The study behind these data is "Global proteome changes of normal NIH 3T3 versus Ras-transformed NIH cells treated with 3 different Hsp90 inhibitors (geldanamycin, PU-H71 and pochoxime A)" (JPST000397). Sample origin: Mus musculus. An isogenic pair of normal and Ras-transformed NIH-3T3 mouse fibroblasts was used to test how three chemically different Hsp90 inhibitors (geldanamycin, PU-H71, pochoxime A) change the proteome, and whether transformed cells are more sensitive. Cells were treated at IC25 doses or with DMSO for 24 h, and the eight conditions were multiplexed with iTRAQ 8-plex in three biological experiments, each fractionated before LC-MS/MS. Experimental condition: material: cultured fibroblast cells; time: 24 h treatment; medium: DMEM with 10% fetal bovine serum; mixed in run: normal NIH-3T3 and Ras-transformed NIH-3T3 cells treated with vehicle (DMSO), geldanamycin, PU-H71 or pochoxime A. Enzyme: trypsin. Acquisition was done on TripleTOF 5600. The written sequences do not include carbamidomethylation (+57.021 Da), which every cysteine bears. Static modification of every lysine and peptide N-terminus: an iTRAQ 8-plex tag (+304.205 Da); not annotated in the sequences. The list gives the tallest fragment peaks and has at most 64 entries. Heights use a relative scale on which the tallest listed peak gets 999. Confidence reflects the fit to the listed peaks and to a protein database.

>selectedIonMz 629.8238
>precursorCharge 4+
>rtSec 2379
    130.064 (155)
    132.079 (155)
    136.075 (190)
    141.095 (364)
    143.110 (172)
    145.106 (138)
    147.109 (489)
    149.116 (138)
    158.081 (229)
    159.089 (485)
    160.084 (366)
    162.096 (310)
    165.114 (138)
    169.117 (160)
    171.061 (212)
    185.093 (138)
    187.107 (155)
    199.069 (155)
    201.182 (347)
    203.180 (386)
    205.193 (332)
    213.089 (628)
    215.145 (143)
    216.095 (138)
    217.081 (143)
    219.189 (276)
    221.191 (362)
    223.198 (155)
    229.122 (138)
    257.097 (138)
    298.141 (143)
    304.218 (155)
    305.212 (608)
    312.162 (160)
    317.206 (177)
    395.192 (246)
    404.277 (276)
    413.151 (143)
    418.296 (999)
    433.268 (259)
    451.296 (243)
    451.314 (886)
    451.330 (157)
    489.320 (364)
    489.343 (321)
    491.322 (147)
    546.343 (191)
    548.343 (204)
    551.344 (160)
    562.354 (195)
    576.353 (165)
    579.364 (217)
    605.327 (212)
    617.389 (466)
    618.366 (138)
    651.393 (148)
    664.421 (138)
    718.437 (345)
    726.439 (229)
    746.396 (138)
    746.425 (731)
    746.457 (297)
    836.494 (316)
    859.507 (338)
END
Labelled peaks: 451.31 y1, 605.33 b2, 548.34 y2-NH3, 305.21 intact tag
Shortlist:
1. WNTDNTLGTEISWENK	possible